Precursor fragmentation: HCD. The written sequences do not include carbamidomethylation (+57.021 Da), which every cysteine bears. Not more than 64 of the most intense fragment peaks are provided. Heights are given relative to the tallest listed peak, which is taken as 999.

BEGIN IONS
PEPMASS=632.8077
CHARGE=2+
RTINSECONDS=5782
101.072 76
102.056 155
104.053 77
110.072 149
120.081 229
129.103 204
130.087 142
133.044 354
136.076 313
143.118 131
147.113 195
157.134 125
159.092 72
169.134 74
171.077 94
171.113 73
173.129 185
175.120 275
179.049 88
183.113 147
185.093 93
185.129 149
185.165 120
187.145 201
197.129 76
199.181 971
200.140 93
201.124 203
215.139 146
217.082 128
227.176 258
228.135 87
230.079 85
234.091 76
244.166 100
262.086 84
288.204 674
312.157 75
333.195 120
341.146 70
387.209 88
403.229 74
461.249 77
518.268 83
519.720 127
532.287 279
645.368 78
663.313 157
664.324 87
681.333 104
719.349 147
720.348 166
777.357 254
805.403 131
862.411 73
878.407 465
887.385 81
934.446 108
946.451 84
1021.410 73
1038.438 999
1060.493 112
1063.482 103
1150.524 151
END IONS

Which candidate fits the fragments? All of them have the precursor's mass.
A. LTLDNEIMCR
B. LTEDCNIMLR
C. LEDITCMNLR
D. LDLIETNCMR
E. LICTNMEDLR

Chosen: E (LICTNMEDLR). How many b and y ions match? 2 for A, 3 for B, 2 for C, 2 for D and 10 for E.

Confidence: confident
Ion assignments: [(1038.438, "y8"), (199.181, "a2"), (288.204, "y2"), (878.407, "y7"), (133.044, "imm C(cam)"), (175.120, "y1"), (227.176, "b2"), (777.357, "y6"), (663.313, "y5"), (102.056, "imm E"), (519.720, "y8++"), (387.209, "b3"), (262.086, "internal CT"), (104.053, "imm M"), (234.091, "internal CT-CO"), (403.229, "y3"), (1021.410, "y8-NH3")]